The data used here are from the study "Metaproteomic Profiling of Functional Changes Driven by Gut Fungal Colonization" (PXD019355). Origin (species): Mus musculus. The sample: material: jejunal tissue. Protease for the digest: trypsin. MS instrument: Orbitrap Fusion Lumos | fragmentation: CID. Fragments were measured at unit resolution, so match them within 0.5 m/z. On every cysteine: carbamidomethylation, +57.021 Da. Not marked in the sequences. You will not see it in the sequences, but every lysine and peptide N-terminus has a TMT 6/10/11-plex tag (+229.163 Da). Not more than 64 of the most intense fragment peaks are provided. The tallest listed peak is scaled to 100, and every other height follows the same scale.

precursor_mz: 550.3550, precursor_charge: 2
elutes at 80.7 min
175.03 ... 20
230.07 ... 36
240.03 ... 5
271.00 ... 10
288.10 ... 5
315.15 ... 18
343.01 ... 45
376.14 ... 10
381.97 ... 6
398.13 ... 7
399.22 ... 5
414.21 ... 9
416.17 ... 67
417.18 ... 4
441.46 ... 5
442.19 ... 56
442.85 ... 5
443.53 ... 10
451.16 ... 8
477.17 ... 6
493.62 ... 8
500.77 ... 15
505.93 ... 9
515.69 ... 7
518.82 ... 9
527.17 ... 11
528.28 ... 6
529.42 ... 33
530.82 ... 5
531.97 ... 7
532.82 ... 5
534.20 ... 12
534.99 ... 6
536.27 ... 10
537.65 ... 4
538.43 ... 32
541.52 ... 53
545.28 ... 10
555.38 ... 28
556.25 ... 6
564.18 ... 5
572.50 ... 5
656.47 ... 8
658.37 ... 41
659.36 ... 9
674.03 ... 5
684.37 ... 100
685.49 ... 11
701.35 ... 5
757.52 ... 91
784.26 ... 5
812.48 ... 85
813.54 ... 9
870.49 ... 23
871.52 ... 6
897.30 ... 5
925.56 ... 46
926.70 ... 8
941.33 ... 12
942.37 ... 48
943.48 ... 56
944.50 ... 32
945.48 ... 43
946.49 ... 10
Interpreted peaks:
175.03	y1
288.10	y2
416.17	y3
545.28	y4
658.37	y5
757.52	y6
442.19	b2
555.38	b3
684.37	b4
812.48	b5
925.56	b6
398.13	y3-H2O
315.15	a1
414.21	a2
656.47	a4
527.17	y4-H2O or a3
541.52	p-H2O 2+
417.18	y3 M+1
556.25	b3 M+1
659.36	y5 M+1
685.49	b4 M+1
813.54	b5 M+1
926.70	b6 M+1
Top candidate: LVLEQLR
Posterior probability: 99%
Mods: only the fixed ones
Formula: C47[13C]4H91N12[15N]O13
Calculated mass: 1098.6964 Da
Precursor mass error: -0.9 ppm
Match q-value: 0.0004
Protein match: Myosin-11 (Myh11, O08638)
Position in protein: 694-700
Species: Mus musculus
Termini: one end was not made by the enzyme